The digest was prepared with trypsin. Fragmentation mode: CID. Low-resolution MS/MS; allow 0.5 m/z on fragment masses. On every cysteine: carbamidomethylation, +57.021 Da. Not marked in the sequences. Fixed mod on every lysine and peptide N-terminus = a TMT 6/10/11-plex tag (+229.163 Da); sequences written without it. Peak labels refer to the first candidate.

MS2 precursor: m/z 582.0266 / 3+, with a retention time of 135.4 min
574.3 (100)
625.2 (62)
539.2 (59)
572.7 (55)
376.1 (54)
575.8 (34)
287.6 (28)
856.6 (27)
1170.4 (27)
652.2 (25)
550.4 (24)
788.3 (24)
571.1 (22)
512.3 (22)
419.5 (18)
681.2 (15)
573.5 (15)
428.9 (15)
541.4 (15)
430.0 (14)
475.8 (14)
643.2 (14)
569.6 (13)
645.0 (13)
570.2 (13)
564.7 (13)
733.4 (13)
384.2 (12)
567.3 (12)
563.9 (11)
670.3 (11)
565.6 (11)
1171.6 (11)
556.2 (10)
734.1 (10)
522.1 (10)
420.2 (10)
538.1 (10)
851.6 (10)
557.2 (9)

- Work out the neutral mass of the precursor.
  Result 1743.058 Da; calc: (m/z − 1.00728) × 3.

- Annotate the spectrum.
  376.1 = y1 | 574.3 = y3 | 287.6 = y3²⁺ | 538.1 = y8²⁺ | 645.0 = y10²⁺ | 670.3 = b4 | 856.6 = b6 | 428.9 = b6²⁺ | 550.4 = b8²⁺ | 556.2 = y3-H2O | 539.2 = b3-H2O | 541.4 = b8-H2O²⁺ | 625.2 = b10-H2O²⁺ | 1170.4 = b9 or y9-NH3 | 575.8 = prec-H2O³⁺

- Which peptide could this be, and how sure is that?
  LITLSVQDAPTK, probability 99%

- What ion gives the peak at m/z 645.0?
  m/z 645.0, ion y10²⁺, the last 10 residues (TLSVQDAPTK), charge 2+.

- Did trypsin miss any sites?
  There are none.